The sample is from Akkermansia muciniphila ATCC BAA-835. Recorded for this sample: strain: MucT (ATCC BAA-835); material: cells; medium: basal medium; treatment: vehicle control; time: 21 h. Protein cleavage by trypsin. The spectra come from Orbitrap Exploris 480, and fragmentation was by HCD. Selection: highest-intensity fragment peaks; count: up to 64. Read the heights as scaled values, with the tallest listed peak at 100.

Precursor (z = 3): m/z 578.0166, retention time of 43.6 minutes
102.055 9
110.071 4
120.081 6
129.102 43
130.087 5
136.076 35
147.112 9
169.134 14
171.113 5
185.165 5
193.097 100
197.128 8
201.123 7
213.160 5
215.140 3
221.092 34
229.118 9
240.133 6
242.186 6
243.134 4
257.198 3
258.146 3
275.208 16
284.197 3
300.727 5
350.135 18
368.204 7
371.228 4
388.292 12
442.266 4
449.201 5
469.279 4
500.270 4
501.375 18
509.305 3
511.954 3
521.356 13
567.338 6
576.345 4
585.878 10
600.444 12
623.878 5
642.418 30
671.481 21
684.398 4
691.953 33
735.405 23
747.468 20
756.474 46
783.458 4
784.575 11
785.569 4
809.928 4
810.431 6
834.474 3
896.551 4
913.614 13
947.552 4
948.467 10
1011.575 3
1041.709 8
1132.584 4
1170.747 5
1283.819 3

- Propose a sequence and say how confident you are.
  GYEVLEKELAVLLKK, probability 99%

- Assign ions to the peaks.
  a2 (193.097) | y13^2 (756.474) | y1-18 (129.102) | immonium Y (136.076) | b2 (221.092) | y12^2 (691.953) | y11^2 (642.418) | y6 (671.481) | y13-18^2 (747.468) | b3 (350.135) | y4 (501.375) | y2 (275.208) | y8 (913.614) | y9^2 (521.356) | y3 (388.292) | y5 (600.444) | b8 (948.467) | y10^2 (585.878) | y1 (147.112) | immonium E (102.055) | internal EV (229.118) | y9 (1041.709) | internal EV-28 (201.123) | internal EK-18 (240.133) | internal LK (242.186) | internal VL-28 (185.165) | internal AV (171.113) | y10 (1170.747) | internal VL (213.160) | y1-17 (130.087) | b4 (449.201) | y5^2 (300.727) | b10 (1132.584) | internal LE (243.134) | internal LEK (371.228) | internal KELA (442.266) | internal LEKE (500.270) | internal LE-28 (215.140) | y2-18 (257.198) | internal LAV (284.197) | internal EK (258.146) | y11 (1283.819)

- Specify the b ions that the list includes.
  b2, b3, b4, b8 and b10.